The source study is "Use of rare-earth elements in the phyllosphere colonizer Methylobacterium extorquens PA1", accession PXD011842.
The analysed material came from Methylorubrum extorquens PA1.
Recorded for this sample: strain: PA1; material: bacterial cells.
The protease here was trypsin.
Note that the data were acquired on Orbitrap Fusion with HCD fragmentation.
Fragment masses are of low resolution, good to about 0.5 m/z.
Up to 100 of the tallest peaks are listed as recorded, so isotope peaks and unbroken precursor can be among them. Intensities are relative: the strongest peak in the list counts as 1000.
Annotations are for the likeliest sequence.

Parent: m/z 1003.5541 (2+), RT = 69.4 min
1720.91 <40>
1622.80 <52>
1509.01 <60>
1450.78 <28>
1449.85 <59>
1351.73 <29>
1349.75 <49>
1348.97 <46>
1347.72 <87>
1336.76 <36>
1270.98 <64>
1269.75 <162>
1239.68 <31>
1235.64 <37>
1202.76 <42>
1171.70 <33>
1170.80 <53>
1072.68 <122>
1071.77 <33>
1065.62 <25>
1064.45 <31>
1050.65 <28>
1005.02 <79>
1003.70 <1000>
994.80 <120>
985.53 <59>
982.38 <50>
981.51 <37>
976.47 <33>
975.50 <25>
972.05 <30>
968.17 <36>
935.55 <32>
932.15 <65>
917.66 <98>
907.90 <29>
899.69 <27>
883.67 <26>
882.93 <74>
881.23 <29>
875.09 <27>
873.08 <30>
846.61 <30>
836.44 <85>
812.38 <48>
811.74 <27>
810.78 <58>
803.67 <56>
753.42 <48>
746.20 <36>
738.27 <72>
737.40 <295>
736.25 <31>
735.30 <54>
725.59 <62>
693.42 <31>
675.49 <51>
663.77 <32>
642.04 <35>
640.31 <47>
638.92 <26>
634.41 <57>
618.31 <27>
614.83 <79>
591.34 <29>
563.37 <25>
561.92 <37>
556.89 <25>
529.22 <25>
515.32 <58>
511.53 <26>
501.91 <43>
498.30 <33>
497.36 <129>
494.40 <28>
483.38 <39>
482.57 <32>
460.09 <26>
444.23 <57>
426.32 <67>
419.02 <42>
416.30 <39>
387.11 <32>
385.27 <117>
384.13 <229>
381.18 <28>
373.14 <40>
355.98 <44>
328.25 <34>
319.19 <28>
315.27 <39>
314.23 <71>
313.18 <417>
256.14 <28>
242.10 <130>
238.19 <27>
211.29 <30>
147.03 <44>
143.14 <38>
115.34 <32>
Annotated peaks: 147.03 is y1 +K | 319.19 is y3 +TA | 640.31 is y6 +GTY | 737.40 is y7 +P | 836.44 is y8 +V | 935.55 is y9 +V | 1072.68 is y10 +H | 1235.64 is y11 +Y | 618.31 is y11++ | 1336.76 is y12 +T | 1449.85 is y13 +L | 725.59 is y13++ | 1720.91 is y16 +TGI | 917.66 is y17++ +L | 968.17 is y18++ +T | 387.11 is b4 | 444.23 is b5 +G | 1071.77 is b10 | 1170.80 is b11 +V | 1269.75 is b12 +V | 426.32 is b5-H2O | 753.42 is b8-H2O | 416.30 is a5 | 994.80 is p-H2O++ | 738.27 is y7 iso1 | 1171.70 is b11 iso1 | 1450.78 is y13 iso1
Best match: ATLTGILTYHVVPGTYTAK
Estimated probability: 99%
PTMs: none | Molecular formula: C93H148N22O27 | Theoretical neutral mass: 2005.0884 Da | Matched intensity: 28% | Bond coverage: 15 of 18 | Neutral mass: 2005.094 Da